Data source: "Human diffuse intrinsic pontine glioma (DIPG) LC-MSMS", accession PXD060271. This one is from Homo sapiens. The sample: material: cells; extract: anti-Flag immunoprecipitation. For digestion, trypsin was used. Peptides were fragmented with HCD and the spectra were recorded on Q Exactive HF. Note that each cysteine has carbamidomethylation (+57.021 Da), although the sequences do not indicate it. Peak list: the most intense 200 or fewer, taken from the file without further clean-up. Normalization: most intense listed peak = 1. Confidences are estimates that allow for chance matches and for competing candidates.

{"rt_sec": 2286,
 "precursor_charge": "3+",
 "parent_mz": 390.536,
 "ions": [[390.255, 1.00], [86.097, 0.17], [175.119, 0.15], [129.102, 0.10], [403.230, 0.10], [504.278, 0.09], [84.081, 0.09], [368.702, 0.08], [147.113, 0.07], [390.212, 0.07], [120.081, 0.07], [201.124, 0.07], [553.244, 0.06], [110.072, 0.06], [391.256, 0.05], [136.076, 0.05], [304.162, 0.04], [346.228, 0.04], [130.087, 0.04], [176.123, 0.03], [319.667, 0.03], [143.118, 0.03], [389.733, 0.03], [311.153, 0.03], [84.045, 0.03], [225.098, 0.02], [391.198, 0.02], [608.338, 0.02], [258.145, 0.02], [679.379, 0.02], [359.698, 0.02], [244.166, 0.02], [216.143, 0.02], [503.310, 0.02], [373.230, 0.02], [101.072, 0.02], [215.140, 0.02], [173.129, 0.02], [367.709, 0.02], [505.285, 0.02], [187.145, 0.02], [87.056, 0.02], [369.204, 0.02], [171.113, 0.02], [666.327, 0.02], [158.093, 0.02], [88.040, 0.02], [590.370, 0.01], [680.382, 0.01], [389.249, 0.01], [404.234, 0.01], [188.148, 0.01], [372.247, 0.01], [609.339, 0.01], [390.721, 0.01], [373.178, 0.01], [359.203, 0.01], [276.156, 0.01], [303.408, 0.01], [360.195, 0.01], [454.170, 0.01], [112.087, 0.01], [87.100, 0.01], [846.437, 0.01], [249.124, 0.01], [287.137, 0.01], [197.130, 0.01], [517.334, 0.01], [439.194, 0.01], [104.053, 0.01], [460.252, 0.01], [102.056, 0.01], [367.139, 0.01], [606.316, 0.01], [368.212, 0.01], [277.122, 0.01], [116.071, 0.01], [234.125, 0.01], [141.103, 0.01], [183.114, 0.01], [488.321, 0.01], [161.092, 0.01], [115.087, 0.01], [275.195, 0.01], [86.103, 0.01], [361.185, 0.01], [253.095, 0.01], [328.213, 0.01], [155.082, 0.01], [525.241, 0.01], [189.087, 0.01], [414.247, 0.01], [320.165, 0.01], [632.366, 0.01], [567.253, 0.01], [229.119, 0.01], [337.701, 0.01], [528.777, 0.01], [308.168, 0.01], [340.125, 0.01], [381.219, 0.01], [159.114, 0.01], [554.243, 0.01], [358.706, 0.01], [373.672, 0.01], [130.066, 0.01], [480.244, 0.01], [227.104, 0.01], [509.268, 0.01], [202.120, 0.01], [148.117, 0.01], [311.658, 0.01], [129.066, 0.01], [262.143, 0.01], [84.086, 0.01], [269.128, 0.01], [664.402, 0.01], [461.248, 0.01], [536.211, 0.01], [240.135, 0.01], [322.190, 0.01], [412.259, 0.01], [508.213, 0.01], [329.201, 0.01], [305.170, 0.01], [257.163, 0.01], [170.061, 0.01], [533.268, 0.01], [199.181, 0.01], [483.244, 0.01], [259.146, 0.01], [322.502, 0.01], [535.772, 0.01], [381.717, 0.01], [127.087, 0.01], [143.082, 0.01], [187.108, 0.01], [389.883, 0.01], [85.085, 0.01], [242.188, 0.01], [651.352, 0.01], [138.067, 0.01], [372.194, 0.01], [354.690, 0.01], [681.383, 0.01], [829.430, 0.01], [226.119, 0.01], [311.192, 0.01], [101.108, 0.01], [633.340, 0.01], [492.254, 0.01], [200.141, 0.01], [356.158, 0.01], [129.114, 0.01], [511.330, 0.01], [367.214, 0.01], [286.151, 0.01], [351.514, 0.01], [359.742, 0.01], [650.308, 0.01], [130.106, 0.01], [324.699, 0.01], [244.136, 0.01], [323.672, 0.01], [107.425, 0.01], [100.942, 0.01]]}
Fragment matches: 84.045 imm(E-H2O), 86.097 imm(L/I), 87.056 imm(N), 87.100 imm(L/I) 13C, 88.040 imm(D), 102.056 imm(E), 110.072 imm(H), 112.087 imm(R-NH3), 129.114 imm(R), 158.093 y1-NH3, 159.114 a2, 175.119 y1, 176.123 y1 13C, 187.108 b2, 202.120 y3^2+, 277.122 b5^2+, 286.151 y2-H2O, 287.137 y2-NH3, 304.162 y2, 340.125 internal-SHD, 367.139 internal-HDN, 403.230 y3, 404.234 y3 13C, 439.194 b4, 454.170 internal-SHDN, 483.244 y8-H2O^2+, 492.254 y8^2+, 504.278 y4, 505.285 y4 13C, 525.241 a5, 535.772 y9^2+, 536.211 b5-NH3, 553.244 b5, 554.243 b5 13C, 666.327 b6, 846.437 y7
Candidate: VSHDNLTVER - 99%
Modified residues: none
Formula: C48H80N16O18
Calculated mass: 1168.5836 Da
Intensity explained: 26%
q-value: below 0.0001
From protein: E3 ubiquitin-protein ligase Midline-1 (MID1, O15344)
Location: 499-508
Observed mass: 1168.586 Da